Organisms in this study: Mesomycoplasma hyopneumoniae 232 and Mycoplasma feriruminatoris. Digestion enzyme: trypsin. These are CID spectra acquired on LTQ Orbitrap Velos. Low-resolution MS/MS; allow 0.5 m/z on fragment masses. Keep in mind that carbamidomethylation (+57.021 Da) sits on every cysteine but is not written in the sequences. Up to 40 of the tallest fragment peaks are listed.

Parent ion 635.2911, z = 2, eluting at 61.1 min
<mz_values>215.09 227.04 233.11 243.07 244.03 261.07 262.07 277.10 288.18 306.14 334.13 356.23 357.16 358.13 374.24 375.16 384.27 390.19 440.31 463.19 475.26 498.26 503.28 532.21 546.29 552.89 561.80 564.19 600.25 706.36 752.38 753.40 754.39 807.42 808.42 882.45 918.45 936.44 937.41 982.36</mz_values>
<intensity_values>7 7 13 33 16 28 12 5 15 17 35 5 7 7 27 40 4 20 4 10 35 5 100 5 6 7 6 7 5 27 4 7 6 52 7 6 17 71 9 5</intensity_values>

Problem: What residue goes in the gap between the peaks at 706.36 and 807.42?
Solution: A residue mass of 101.05, that of threonine (T), matches the observed gap of 101.06.

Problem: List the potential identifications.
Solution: FWETSSEDLR (prob. 99%)

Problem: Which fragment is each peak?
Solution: 288.18 [y2], 532.21 [y4], 706.36 [y6], 807.42 [y7], 936.44 [y8], 561.80 [y9²⁺], 334.13 [b2], 463.19 [b3], 564.19 [b4], 982.36 [b8], 918.45 [y8-H2O], 552.89 [y9-H2O²⁺], 546.29 [b4-H2O], 306.14 [a2], 808.42 [y7+i], 937.41 [y8+i]

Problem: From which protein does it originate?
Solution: UvrABC system protein A (uvrA, Q601B4, Mesomycoplasma hyopneumoniae), residues 391 to 400.

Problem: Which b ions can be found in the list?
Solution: b2, b3, b4 and b8.

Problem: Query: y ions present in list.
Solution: y2, y4, y6, y7, y8 and y9.

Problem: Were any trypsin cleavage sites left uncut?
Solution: None.